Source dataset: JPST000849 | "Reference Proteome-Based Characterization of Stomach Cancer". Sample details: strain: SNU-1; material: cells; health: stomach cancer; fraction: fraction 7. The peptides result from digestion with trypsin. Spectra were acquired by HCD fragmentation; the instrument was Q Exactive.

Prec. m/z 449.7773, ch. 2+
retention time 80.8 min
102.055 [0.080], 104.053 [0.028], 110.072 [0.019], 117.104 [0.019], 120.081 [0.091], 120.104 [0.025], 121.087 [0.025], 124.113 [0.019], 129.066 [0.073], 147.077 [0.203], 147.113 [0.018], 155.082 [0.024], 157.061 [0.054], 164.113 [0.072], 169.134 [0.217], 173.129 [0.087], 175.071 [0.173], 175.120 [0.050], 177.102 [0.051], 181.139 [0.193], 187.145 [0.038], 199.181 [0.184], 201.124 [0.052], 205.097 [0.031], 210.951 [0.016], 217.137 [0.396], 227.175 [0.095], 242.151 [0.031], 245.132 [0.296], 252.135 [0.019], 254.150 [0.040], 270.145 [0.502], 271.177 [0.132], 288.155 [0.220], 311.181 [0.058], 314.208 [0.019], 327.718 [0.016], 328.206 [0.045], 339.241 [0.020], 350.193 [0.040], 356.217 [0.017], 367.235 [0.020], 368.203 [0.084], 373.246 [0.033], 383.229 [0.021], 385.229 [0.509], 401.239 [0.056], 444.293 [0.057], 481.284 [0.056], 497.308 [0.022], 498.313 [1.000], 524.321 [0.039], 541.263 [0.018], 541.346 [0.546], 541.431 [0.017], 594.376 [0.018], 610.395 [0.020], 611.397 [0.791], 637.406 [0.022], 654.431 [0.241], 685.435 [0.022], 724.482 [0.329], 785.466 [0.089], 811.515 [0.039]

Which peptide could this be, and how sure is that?
SSLLLGFR[Label:13C(6)]
Conf.: 0.99
Alternatives: nothing close

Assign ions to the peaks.
181.139 (y1); 328.206 (y2); 385.229 (y3); 498.313 (y4); 611.397 (y5); 724.482 (y6); 811.515 (y7); 175.071 (b2); 288.155 (b3); 401.239 (b4); 164.113 (y1-NH3); 311.181 (y2-NH3); 368.203 (y3-NH3); 481.284 (y4-NH3); 594.376 (y5-NH3); 157.061 (b2-H2O); 270.145 (b3-H2O); 383.229 (b4-H2O); 147.077 (a2); 373.246 (a4); 173.129 (internal-SL-CO); 177.102 (internal-GF-CO); 199.181 (internal-LL-CO); 201.124 (internal-SL); 205.097 (internal-GF); 227.175 (internal-LL); 314.208 (internal-SLL); 120.081 (F immonium)